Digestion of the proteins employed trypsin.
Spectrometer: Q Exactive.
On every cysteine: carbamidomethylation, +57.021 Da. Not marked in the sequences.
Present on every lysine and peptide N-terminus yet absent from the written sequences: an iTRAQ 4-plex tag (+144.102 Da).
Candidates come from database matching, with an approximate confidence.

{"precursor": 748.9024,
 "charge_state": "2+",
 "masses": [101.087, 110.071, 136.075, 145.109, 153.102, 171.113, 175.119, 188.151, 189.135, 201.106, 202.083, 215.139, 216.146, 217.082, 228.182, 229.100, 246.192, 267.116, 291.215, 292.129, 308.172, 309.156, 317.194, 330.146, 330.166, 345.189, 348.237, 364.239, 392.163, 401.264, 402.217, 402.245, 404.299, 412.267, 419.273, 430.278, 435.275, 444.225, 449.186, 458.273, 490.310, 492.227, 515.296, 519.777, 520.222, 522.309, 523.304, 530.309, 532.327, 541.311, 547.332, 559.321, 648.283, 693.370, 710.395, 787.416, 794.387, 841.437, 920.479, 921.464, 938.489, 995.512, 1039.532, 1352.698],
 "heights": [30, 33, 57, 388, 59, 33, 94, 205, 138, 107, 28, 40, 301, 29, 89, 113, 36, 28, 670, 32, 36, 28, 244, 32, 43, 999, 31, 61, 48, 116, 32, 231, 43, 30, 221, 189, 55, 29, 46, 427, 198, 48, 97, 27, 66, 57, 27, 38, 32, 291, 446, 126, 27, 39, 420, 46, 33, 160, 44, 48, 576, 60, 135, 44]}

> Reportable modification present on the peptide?
No, there is none to report.

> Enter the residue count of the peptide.
Number of residues: 11.

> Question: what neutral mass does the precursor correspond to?
Neutral mass: 1495.790 Da; formula: (m/z − 1.00728) × 2.

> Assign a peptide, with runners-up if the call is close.
AEITPMYGAQK, probability 0.99

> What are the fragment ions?
mz,ion
136.075,Imm-Y
145.109,intact tag
188.151,a1
201.106,int(PM-28)
215.139,int(IT)
216.146,b1
229.100,int(PM)
291.215,y1
292.129,int(YGA)
317.194,a2
330.146,int(TPM)
345.189,b2
392.163,int(PMY)
401.264,y2-18
402.245,y2-17
419.273,y2
430.278,a3
449.186,int(PMYG)
458.273,b3
490.310,y3
520.222,int(PMYGA)
530.309,y4-17
541.311,b4-18
547.332,y4
559.321,b4
648.283,int(PMYGAQ)
693.370,y5-17
710.395,y5
787.416,b6
841.437,y6
921.464,y7-17
938.489,y7
1039.532,y8

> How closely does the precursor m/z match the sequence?
m/z calculated: 748.9047. Resulting error: -3.1 ppm.

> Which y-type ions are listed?
y1, y2, y3, y4, y5, y6, y7 and y8.

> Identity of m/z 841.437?
m/z 841.437, ion y6, the last 6 residues (MYGAQK), charge 1+.

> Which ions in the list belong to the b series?
b1, b2, b3, b4 and b6.